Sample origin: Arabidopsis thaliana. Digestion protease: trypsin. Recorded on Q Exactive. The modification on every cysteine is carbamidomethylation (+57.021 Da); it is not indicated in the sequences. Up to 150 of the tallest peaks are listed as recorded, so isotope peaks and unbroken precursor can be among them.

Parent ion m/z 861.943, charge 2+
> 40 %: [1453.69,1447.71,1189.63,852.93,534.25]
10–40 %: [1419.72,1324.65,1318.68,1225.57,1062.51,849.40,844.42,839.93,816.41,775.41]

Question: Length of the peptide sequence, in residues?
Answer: Residue count: 14.

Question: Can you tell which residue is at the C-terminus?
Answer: R = arginine.

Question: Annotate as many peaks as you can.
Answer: 534.25 y4, 849.40 y7 +LSD, 1062.51 y9 +NV, 1225.57 y10 +Y, 1324.65 y11 +V, 1453.69 y12 +E, 775.41 b6, 1189.63 b10, 1318.68 b11 +E, 1447.71 b12 +E, 1419.72 a12, 852.93 p-H2O++

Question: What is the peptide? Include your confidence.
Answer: LREVYNVLSDEETR, probability 0.99

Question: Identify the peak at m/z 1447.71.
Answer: Peak m/z 1447.71 -> b12: the first 12 residues (LREVYNVLSDEE), charge 1+.